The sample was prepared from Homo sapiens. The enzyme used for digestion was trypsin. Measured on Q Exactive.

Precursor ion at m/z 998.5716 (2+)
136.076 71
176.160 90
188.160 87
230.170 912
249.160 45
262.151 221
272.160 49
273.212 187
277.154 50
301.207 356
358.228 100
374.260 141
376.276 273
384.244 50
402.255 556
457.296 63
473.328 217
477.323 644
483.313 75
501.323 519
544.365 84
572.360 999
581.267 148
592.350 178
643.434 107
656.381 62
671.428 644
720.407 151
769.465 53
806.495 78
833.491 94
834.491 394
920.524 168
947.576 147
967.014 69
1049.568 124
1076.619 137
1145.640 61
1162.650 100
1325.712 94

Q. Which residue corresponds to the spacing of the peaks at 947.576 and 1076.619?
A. The match is glutamate (E): gap 129.043, residue mass 129.043.

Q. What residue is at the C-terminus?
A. That is lysine (K).

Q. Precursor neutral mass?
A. 1995.129 Da [(m/z − 1.00728) × 2].

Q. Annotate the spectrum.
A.
| m/z | ion |
|---|---|
| 376.276 | y1 +K[+229.1629] |
| 477.323 | y2 +T |
| 592.350 | y3 +D |
| 720.407 | y4 +Q |
| 833.491 | y5 +L |
| 920.524 | y6 +S |
| 1049.568 | y7 +E |
| 1162.650 | y8 +L |
| 1325.712 | y9 +Y |
| 301.207 | b1 +[+229.1629]-A |
| 402.255 | b2 +T |
| 501.323 | b3 +V |
| 572.360 | b4 +A |
| 671.428 | b5 +V |
| 834.491 | b6 +Y |
| 947.576 | b7 +L |
| 1076.619 | b8 +E |
| 384.244 | b2-H2O |
| 483.313 | b3-H2O |
| 1145.640 | b9-H2O |
| 273.212 | a1 |
| 374.260 | a2 |
| 473.328 | a3 |
| 544.365 | a4 |
| 643.434 | a5 |
| 806.495 | a6 |
| 249.160 | int. YL-CO |
| 272.160 | int. TVA |
| 277.154 | int. YL |
| 136.076 | imm Y |
| 230.170 | whole tag |

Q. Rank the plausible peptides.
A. [+229.1629]-ATVAVYLESLQDTK[+229.1629] (99%)

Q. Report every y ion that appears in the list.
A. y1, y2, y3, y4, y5, y6, y7, y8 and y9.

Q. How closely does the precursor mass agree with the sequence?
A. Referenced to the computed m/z of 998.5720, the error is -0.4 ppm.

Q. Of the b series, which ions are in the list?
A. b1, b2, b3, b4, b5, b6, b7 and b8.